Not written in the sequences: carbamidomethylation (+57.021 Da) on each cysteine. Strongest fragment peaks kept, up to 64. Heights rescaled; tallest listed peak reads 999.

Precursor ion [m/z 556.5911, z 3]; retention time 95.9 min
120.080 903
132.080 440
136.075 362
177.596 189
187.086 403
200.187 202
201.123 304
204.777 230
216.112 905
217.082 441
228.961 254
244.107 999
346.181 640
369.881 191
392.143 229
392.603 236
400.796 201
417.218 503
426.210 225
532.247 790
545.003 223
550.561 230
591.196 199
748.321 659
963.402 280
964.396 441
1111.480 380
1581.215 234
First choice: GWLSLFSESEN[+0.9840]AGNR
Confidence: 0.99
Not ruled out: none
Modifications: deamidation on N11
Chemical formula: C72H106N20O26
Explained intensity: 64%
Bonds covered: 7 of 14
From protein: Ammonia monooxygenase subunit B (amoB, A0A060HVN7)
Protein positions: 76-90
Species: Nitrososphaera viennensis
Identified fragments: imm F (120.080) | internal LS (201.123) | a2 (216.112) | internal SE (217.082) | b2 (244.107) | y3 (346.181) | y4 (417.218) | b4-H2O (426.210) | y5 (532.247) | y7 (748.321) | y9 (964.396) | y10 (1111.480)

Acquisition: Source species: Nitrososphaera viennensis EN76. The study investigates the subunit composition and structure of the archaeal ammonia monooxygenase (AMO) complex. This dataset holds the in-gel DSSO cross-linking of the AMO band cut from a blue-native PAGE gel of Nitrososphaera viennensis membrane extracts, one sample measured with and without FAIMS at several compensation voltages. Recorded for this sample: strain: EN76; material: membrane protein complex (ammonia monooxygenase band); treatment: DSSO cross-linking; medium: freshwater medium with ammonium chloride and pyruvate, continuous culture; extract: DDM membrane extract, BN-PAGE band 7. Protease: trypsin. Fragmentation was carried out by HCD, with Q Exactive HF as the instrument.